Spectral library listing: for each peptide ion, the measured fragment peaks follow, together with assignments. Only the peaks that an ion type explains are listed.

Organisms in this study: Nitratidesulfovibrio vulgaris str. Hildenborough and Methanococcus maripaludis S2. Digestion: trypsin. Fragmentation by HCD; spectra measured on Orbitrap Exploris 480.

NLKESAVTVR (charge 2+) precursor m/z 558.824
175.119 7 <y1>
200.140 49 <a2>
211.109 1 <b2-NH3>
228.135 11 <b2>
240.136 2 <KE-H2O internal>
242.187 5 <LK internal>
258.146 1 <KE internal>
274.190 1 <y2>
339.202 4 <b3-NH3>
356.231 3 <b3>
358.212 1 <y3-NH3>
375.237 5 <y3>
381.214 2 <y7^2>
436.256 2 <y8-H2O^2>
436.747 7 <y8-NH3^2>
445.260 52 <y8^2>
467.262 2 <b4-H2O>
468.249 3 <b4-NH3>
474.304 7 <y4>
485.273 9 <b4>
492.798 1 <y9-H2O^2>
501.802 11 <y9^2>
545.342 11 <y5>
549.821 4 <prec-H2O^2>
550.311 23 <prec-NH3^2>
572.305 2 <b5>
632.374 50 <y6>
643.343 1 <b6>
742.406 1 <b7>
743.406 5 <y7-H2O>
761.417 100 <y7>
872.490 2 <y8-NH3>
889.512 63 <y8>
Est. probability: 99%

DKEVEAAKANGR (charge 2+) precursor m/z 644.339
175.120 19 <y1>
226.120 25 <b2-H2O>
232.142 17 <y2>
244.130 36 <b2>
345.176 6 <a3>
346.185 8 <y3>
355.162 26 <b3-H2O>
373.174 55 <b3>
417.223 26 <y4>
444.250 6 <a4>
458.255 8 <y9^2>
472.243 31 <b4>
513.772 8 <y10-H2O^2>
514.264 9 <y10-NH3^2>
522.776 28 <y10^2>
545.320 19 <y5>
586.829 35 <y11^2>
601.284 13 <b5>
616.359 40 <y6>
635.337 34 <prec-H2O^2>
672.324 10 <b6>
687.392 58 <y7>
743.365 9 <b7>
799.409 6 <y8-NH3>
816.436 100 <y8>
871.456 7 <b8>
915.506 76 <y9>
1044.549 50 <y10>
Est. probability: 99%

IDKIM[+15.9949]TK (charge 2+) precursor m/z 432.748
104.054 4 <imm. M>
129.102 58 <y1-H2O>
130.087 6 <y1-NH3>
147.113 15 <y1>
201.124 17 <a2>
229.119 18 <b2>
248.162 6 <y2>
286.691 5 <y5-CH4SO^2>
310.180 13 <y5-NH3^2>
318.691 23 <y5^2>
331.198 6 <y3-CH4SO>
344.205 8 <y6-CH4SO^2>
376.205 40 <y6^2>
395.195 20 <y3>
400.748 27 <prec-CH4SO^2>
423.741 17 <prec-H2O^2>
444.284 14 <y4-CH4SO>
470.299 4 <b4>
490.275 3 <y4-H2O>
504.249 5 <DKIM[+15.9949] internal>
508.280 40 <y4>
572.376 20 <y5-CH4SO>
618.371 4 <y5-H2O>
636.377 55 <y5>
687.404 49 <y6-CH4SO>
733.398 13 <y6-H2O>
751.403 100 <y6>
Est. probability: 99%

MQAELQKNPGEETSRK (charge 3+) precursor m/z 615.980
104.053 60 <imm. M>
129.103 42 <y1-H2O>
130.086 7 <y1-NH3>
147.113 30 <y1>
243.081 12 <b2-NH3>
260.107 56 <b2>
331.145 11 <b3>
452.234 44 <y8^2>
460.190 11 <b4>
491.295 13 <y4>
573.302 13 <y10^2>
620.338 21 <y5>
628.818 9 <y11-NH3^2>
629.325 13 <y11-NH3^2 iso1>
637.325 12 <y11^2>
693.871 27 <y12^2>
749.385 18 <y6>
758.399 30 <y13^2>
785.402 28 <y14-NH3^2>
793.914 100 <y14^2>
806.406 20 <y7>
849.442 29 <y15-NH3^2>
903.452 69 <y8>
1017.499 27 <y9>
1145.587 11 <y10>
Est. probability: 99%